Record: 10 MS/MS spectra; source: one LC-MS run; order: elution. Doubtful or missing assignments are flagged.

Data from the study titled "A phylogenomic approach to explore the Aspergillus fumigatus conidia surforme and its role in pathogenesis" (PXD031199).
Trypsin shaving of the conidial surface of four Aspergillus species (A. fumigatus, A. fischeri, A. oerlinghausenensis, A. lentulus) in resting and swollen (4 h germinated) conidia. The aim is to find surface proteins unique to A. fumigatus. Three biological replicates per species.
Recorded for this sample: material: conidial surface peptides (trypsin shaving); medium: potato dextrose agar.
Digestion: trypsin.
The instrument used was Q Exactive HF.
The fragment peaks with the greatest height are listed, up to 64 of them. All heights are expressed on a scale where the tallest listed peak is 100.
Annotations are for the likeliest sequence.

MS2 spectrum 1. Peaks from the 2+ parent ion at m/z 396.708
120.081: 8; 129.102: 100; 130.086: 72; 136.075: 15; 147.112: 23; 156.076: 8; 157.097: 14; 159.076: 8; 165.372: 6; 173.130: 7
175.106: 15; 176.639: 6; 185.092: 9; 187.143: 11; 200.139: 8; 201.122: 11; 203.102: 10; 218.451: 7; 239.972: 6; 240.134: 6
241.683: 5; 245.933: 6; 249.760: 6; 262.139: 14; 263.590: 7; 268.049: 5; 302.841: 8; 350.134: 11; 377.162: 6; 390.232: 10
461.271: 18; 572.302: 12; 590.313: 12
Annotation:
147.112 y1 +K
262.139 y2 +D
390.232 y3 +K
461.271 y4 +A
590.313 y5 +E
203.102 b2 +TT
129.102 y1-H2O
130.086 y1-NH3
572.302 y5-H2O
185.092 b2-H2O
175.106 a2
200.139 int. AK
Likeliest peptide: TTEAKDK (prob. 99%)
Chemical formula: C32H57N9O14
Order taken from the database: none

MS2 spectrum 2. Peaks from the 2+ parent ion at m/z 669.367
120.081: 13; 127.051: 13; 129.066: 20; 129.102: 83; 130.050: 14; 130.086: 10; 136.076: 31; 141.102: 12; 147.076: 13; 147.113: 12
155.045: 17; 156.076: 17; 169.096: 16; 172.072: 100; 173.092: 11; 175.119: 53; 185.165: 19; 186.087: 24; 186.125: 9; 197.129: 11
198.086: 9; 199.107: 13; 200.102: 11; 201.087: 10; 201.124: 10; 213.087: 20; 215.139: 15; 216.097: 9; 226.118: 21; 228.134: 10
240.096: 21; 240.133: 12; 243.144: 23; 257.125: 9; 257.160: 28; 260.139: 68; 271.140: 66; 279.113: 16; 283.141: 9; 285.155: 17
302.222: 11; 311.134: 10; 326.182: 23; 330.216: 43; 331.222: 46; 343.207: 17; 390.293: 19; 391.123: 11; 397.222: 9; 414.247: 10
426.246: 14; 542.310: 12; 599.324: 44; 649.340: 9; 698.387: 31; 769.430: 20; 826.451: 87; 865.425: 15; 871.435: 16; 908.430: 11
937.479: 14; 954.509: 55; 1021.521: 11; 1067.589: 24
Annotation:
175.119 y1 +R
343.207 y3 +PA
414.247 y4 +A
542.310 y5 +Q
599.324 y6 +G
698.387 y7 +V
769.430 y8 +A
826.451 y9 +G
954.509 y10 +Q
1067.589 y11 +L
172.072 b2 +GN
271.140 b3 +V
326.182 y3-NH3
397.222 y4-NH3
937.479 y10-NH3
155.045 b2-NH3
243.144 a3
129.066 int. GA
141.102 int. AP-CO
169.096 int. AP
186.087 int. QG
200.102 int. QA
228.134 int. GAV
240.133 int. APA
257.125 int. QGA
285.155 int. VGQ
Likeliest peptide: GNVLQGAVGQAPAR (prob. 99%)
Chemical formula: C56H96N20O18
Order taken from the database: G1-N2, P12-A13

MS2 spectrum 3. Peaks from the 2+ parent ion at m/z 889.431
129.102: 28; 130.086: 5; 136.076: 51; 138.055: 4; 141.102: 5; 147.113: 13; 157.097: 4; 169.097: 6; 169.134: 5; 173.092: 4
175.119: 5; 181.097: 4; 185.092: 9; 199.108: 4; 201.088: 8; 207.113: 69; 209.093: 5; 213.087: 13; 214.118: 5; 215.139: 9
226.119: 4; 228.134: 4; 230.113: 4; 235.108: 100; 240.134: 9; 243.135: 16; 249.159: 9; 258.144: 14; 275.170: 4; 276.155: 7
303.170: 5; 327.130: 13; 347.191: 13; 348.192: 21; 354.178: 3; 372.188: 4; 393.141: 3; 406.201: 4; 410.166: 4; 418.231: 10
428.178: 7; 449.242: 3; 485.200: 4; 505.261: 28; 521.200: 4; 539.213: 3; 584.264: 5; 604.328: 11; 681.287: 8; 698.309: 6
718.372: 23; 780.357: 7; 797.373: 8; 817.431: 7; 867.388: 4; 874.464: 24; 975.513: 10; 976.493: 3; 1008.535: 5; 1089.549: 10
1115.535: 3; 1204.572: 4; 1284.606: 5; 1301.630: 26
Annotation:
147.113 y1 +K
276.155 y2 +E
347.191 y3 +A
418.231 y4 +A
505.261 y5 +S
604.328 y6 +V
718.372 y7 +N
817.431 y8 +V
874.464 y9 +G
975.513 y10 +T
1089.549 y11 +N
1204.572 y12 +D
1301.630 y13 +P
235.108 b2 +AY
348.192 b3 +I
129.102 y1-H2O
130.086 y1-NH3
258.144 y2-H2O
1284.606 y13-NH3
207.113 a2
157.097 int. GV
173.092 int. AE-CO
185.092 int. PD-CO
201.088 int. AE
213.087 int. PD
214.118 int. VN
215.139 int. IE-CO
230.113 int. SAA
243.135 int. IE
327.130 int. PDN
372.188 int. NTGV
428.178 int. PDNT
485.200 int. PDNTG
584.264 int. PDNTGV
136.076 imm(Y)
Likeliest peptide: AYIEPDNTGVNVSAAEK (prob. 99%)
Chemical formula: C76H120N20O29
Order taken from the database: A1-Y2

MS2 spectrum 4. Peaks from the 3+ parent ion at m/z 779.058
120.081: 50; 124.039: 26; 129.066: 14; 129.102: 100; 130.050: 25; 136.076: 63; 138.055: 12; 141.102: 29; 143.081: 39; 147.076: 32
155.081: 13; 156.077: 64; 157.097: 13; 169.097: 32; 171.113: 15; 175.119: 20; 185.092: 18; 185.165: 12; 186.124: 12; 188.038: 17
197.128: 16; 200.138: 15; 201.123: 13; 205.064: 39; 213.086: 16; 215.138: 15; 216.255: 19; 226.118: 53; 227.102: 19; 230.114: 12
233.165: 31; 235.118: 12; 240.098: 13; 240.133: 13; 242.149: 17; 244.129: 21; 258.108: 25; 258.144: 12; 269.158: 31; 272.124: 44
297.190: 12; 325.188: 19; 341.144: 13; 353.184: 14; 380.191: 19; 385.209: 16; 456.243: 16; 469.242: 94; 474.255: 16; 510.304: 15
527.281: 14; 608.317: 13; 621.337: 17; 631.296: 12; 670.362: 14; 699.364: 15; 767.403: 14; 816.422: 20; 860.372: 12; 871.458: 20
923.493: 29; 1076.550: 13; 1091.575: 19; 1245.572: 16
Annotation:
156.077 y1 +H
269.158 y2 +L
510.304 y4 +IQ
767.403 y6 +EQ
923.493 y8 +GV
1091.575 y10 +PA
143.081 b2 +AA
272.124 b3 +E
385.209 b4 +L
456.243 b5 +A
699.364 b7 +KD
380.191 y3-NH3
621.337 y5-NH3
244.129 a3
226.118 int. PAG
230.114 int. SAA
325.188 int. PAGV
341.144 int. DPAG
Likeliest peptide: AAELAKDSSAANDPAGVEQIQLH (prob. 99%)
Chemical formula: C98H159N29O37
Order taken from the database: K6-D7, S8-D13, P14-A15, G16-V17, E18-Q19, I20-Q21

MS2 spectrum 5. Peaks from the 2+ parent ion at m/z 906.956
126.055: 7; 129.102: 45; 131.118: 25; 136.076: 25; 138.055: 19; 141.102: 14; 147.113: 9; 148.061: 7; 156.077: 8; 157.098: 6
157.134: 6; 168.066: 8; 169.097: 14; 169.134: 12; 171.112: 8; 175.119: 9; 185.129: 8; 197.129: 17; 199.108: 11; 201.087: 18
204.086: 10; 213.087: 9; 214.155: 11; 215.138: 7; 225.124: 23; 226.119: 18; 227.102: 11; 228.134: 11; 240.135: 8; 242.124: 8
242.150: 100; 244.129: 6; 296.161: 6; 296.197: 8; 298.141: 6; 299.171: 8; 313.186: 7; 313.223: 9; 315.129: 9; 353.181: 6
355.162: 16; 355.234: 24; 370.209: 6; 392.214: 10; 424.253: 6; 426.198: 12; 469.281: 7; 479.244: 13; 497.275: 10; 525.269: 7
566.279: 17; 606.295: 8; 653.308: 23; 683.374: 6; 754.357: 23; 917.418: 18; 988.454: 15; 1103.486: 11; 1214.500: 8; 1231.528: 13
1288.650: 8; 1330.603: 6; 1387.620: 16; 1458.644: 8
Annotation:
147.113 y1 +K
392.214 y4 +GST
479.244 y5 +S
566.279 y6 +S
653.308 y7 +S
754.357 y8 +T
917.418 y9 +Y
988.454 y10 +A
1103.486 y11 +D
1231.528 y12 +Q
1330.603 y13 +V
1387.620 y14 +G
1458.644 y15 +A
242.150 b2 +LQ
355.234 b3 +L
129.102 y1-H2O
1214.500 y12-NH3
225.124 b2-NH3
214.155 a2
157.098 int. GV
157.134 int. LA-CO
185.129 int. LA
228.134 int. VQ
313.186 int. QLA
315.129 int. QDA
370.209 int. QLAG
136.076 imm(Y)
Likeliest peptide: LQLAGVQDAYTSSSGSTK (prob. 99%)
Chemical formula: C76H125N21O30
Order taken from the database: L1-Q2, G15-T17

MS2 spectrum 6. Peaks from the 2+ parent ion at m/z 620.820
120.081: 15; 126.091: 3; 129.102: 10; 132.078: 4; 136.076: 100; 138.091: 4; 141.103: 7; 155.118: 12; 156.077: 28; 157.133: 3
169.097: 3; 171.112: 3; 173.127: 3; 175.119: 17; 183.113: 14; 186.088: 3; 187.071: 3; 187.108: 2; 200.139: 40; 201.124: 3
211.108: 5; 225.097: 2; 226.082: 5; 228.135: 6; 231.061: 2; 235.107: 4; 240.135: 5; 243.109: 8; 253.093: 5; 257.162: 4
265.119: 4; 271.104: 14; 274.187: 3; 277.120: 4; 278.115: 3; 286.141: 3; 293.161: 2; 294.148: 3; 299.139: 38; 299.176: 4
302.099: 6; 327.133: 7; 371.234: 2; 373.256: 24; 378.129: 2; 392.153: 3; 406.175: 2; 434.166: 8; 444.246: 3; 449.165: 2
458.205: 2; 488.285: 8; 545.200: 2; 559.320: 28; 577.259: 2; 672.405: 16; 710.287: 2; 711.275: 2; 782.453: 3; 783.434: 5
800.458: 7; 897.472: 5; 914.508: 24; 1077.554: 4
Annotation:
175.119 y1 +R
274.187 y2 +V
373.256 y3 +V
488.285 y4 +D
559.320 y5 +A
672.405 y6 +I
800.458 y7 +Q
914.508 y8 +N
1077.554 y9 +Y
327.133 b2 +YY
257.162 y2-NH3
782.453 y7-H2O
783.434 y7-NH3
897.472 y8-NH3
299.139 a2
187.071 int. AD
243.109 int. NQ
278.115 int. YN
286.141 int. ADV
136.076 imm(Y)
Likeliest peptide: YYNQIADVVR (prob. 99%)
Chemical formula: C56H85N15O17
Order taken from the database: none

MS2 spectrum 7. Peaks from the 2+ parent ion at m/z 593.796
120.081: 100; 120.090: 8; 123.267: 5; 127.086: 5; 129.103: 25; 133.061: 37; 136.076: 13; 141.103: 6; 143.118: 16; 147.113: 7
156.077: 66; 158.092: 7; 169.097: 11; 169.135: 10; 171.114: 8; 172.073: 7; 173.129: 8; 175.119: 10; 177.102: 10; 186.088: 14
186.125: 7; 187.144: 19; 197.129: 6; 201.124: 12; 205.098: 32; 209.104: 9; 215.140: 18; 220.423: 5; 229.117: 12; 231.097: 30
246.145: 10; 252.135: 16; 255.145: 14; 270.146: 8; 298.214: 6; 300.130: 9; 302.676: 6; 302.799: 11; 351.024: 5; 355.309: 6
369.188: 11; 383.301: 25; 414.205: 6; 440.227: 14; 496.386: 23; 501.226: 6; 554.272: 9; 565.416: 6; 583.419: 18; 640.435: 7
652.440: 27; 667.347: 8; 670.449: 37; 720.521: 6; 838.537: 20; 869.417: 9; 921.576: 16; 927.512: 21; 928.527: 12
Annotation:
156.077 y1 +H
255.145 y2 +V
369.188 y3 +N
440.227 y4 +A
554.272 y5 +N
667.347 y6 +L
869.417 y8 +SD
205.098 b2 +FG
177.102 a2
300.130 int. NAN
120.081 imm(F)
Likeliest peptide: FGISDLNANVH (prob. 99%)
Chemical formula: C52H79N15O17
Order taken from the database: F1-G2, S4-D5

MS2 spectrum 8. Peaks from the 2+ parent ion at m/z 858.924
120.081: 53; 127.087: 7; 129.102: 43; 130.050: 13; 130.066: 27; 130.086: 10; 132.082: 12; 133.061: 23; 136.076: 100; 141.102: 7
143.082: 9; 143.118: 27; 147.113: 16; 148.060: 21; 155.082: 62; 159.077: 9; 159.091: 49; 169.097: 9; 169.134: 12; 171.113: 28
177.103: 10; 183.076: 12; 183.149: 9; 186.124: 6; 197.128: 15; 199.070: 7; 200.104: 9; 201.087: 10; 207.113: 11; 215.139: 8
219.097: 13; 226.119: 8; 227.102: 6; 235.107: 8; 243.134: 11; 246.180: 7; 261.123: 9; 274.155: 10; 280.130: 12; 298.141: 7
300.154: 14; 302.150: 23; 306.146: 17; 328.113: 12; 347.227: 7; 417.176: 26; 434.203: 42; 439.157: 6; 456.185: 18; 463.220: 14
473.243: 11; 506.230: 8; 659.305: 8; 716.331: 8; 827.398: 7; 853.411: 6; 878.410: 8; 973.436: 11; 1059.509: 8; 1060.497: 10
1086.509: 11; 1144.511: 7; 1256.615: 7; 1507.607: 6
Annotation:
148.060 y1 +E
219.097 y2 +A
473.243 b4
659.305 b6 +GE
716.331 b7 +G
973.436 b10 +EAG
1086.509 b11 +I
1256.615 b13 +IG
130.050 y1-H2O
201.087 y2-H2O
159.091 imm(W)
Likeliest peptide: WGKTGEGEAGIIGIEAE (prob. 90%)
Chemical formula: C75H117N19O27
Order taken from the database: W1-T4, G5-E6, E8-G10, I12-G13, I14-E15

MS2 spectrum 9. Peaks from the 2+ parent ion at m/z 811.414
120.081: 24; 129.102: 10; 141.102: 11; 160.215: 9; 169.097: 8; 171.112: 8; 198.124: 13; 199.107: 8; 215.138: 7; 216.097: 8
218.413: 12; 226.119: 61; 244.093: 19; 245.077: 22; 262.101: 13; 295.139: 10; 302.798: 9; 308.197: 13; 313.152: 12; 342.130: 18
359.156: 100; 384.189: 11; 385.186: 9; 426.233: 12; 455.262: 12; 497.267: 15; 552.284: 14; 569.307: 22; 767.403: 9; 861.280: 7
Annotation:
262.101 y2 +QD
359.156 y3 +P
169.097 b2 +AP
384.189 b4 +SQ
497.267 b5 +L
244.093 y2-H2O
245.077 y2-NH3
342.130 y3-NH3
141.102 a2
171.112 int. PT-CO
198.124 int. PQ-CO
199.107 int. PT
216.097 int. SQ
226.119 int. PQ
295.139 int. PSQ-H2O
308.197 int. LPP
313.152 int. PSQ
426.233 int. PSQL
455.262 int. PPIF
569.307 int. PPIFN
120.081 imm(F)
Likeliest peptide: APSQLPPIFNPTPQD (prob. 85%)
Chemical formula: C74H112N18O23
Order taken from the database: A1-P2, S3-Q4, P6-T12, Q14-D15

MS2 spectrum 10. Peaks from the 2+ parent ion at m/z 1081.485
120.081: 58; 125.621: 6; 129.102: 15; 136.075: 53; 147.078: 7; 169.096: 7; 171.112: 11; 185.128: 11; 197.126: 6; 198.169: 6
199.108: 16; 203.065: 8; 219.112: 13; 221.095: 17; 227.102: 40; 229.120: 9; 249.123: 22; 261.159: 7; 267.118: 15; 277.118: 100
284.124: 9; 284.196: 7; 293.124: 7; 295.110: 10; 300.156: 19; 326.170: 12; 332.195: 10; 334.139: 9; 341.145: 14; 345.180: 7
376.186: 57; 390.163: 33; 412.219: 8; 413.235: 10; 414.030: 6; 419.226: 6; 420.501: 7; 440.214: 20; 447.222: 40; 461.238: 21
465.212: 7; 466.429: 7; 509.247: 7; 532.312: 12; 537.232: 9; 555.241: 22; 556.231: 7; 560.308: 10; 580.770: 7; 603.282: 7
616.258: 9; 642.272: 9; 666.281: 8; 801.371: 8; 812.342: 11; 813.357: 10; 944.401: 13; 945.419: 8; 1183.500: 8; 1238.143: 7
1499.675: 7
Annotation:
221.095 y2 +MA
277.118 b2 +FE
376.186 b3 +V
447.222 b4 +A
560.308 b5 +L
249.123 a2
419.226 a4
532.312 a5
284.124 int. PEG
284.196 int. VAL
300.156 int. EVA
341.145 int. PEGG
390.163 int. PEY
440.214 int. PEGGV
555.241 int. PEGGVD
616.258 int. PEYPE
120.081 imm(F)
136.075 imm(Y)
Likeliest peptide: FEVALPEYPEGGVDSSTYMA (prob. 70%)